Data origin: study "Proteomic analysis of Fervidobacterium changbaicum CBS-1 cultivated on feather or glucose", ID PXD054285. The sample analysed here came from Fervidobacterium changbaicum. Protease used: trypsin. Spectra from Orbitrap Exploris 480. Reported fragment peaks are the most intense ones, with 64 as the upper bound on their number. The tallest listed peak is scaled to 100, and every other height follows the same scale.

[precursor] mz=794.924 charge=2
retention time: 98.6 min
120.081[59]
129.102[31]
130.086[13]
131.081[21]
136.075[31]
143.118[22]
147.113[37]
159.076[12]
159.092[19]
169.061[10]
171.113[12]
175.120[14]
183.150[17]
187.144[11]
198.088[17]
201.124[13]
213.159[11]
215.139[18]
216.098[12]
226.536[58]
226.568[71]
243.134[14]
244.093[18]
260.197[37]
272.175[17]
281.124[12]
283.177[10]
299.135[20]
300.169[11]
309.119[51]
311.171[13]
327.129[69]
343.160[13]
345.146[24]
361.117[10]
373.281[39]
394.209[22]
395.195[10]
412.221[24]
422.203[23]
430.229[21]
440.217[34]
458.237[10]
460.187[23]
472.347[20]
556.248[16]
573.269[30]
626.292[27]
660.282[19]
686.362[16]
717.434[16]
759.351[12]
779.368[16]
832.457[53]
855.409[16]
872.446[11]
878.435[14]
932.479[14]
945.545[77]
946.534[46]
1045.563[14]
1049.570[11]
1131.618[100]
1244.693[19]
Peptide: EGGTLWIDNMVILK (high)
Elemental formula: C72H117N17O21S | Theoretical neutral mass: 1587.8331 Da | Intensity explained: 50% | Backbone bonds with an ion: 10 of 13 | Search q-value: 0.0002 | Protein: Spermidine/putrescine ABC transporter substrate-binding protein (CBS1_06005, A0AAE5XCF3) | Protein's organism: Fervidobacterium changbaicum | Neutral mass: 1587.833 Da | Order not shown by the fragments: E1-G3, N9-M10
Interpreted peaks: 129.102: y(1)-H2O; 130.086: y(1)-NH3; 147.113: y(1); 159.076: a(2); 159.092: W immonium; 169.061: b(2)-H2O; 187.144: TL-CO internal; 213.159: VI internal; 215.139: TL internal; 216.098: a(3); 244.093: b(3); 260.197: y(2); 272.175: LW-CO internal; 300.169: LW internal; 327.129: b(4)-H2O; 343.160: IDN internal; 345.146: b(4); 361.117: DNM internal; 373.281: y(3); 440.217: b(5)-H2O; 458.237: GTLW internal; 460.187: DNMV internal; 472.347: y(4); 626.292: b(6)-H2O; 717.434: y(6); 832.457: y(7); 945.545: y(8); 1131.618: y(9); 1244.693: y(10)